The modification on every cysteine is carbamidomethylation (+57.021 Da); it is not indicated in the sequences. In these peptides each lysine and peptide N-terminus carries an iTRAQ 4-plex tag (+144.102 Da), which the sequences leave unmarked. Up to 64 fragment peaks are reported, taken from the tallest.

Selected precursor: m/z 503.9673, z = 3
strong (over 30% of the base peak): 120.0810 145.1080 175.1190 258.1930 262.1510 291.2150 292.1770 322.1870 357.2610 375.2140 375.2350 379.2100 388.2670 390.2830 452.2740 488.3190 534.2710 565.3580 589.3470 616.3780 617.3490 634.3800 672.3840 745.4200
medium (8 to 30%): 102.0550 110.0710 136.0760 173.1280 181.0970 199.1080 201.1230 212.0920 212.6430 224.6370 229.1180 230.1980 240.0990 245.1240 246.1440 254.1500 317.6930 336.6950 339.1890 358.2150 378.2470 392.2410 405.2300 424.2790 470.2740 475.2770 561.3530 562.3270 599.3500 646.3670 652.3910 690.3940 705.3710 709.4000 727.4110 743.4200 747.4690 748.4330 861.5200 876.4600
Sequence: HGILSIEQLISR - 99%
Formula: C64[13C]3H116N19[15N]O19
Precursor mass error: +0.3 ppm
Bond coverage: 10 of 11
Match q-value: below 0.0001
Protein match: Golgi pH regulator (Gpr89, Q8BS95)
Location: 138-149
Protein's organism: Mus musculus
Measured neutral mass: 1508.880 Da
What each peak is:
  102.0550 immonium E
  110.0710 immonium H
  145.1080 intact tag
  175.1190 y(1)
  245.1240 y(2)-NH3
  262.1510 y(2)
  317.6930 b(5)-H2O^2
  339.1890 b(2)
  375.2350 y(3)
  424.2790 a(3)
  452.2740 b(3)
  488.3190 y(4)
  565.3580 b(4)
  599.3500 y(5)-NH3
  616.3780 y(5)
  634.3800 b(5)-H2O
  652.3910 b(5)
  727.4110 y(6)-H2O
  745.4200 y(6)
  747.4690 b(6)-H2O

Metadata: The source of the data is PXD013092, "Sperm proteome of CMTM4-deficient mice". Source species: Mus musculus. The protein sample was treated with trypsin for digestion. Note that the instrument was Q Exactive.